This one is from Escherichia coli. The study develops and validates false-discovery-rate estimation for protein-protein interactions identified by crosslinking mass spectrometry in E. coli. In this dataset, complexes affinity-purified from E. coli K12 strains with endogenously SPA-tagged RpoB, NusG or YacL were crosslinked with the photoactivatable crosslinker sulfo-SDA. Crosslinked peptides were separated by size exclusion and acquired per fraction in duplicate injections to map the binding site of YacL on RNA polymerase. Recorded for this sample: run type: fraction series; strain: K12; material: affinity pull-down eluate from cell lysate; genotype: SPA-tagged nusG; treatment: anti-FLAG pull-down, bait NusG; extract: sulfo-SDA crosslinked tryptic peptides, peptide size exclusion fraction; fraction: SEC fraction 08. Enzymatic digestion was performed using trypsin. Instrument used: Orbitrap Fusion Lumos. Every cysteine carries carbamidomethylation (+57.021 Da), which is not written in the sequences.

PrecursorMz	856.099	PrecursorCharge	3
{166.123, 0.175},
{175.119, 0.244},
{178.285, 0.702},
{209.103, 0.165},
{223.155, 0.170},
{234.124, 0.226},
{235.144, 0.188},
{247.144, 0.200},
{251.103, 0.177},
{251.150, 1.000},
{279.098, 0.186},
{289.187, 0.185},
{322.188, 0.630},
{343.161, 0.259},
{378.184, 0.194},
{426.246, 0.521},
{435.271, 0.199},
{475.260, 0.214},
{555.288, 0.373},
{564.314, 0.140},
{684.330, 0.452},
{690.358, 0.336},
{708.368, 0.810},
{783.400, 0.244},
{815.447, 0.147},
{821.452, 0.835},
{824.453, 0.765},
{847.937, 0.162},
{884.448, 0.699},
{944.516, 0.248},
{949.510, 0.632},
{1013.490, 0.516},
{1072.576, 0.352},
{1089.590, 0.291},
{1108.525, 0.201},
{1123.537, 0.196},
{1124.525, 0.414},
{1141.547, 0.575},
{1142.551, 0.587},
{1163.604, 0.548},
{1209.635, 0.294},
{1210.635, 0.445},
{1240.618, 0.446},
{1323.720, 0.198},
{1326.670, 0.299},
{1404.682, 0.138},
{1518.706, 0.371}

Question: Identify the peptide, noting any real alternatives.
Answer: LHALESGIQVDYVQETVEEHAAK
Reliability: 99%

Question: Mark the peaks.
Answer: 209.103 = HA internal, 223.155 = a2, 251.103 = DY-CO internal, 251.150 = b2, 279.098 = DY internal, 289.187 = y3, 322.188 = b3, 343.161 = QVD internal, 426.246 = y4, 435.271 = b4, 475.260 = b9^2, 555.288 = y5, 564.314 = b5, 684.330 = y6, 690.358 = b7-H2O, 708.368 = b7, 783.400 = y7, 821.452 = b8, 884.448 = y8, 949.510 = b9, 1013.490 = y9, 1123.537 = y10-H2O, 1124.525 = y10-NH3, 1141.547 = y10, 1142.551 = y10+i, 1163.604 = b11, 1240.618 = y11, 1326.670 = b12, 1518.706 = y13

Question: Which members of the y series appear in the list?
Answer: y3, y4, y5, y6, y7, y8, y9, y10, y11 and y13.

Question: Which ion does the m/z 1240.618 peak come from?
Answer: The m/z 1240.618 peak is y11, meaning the last 11 residues (VQETVEEHAAK), charge 1+.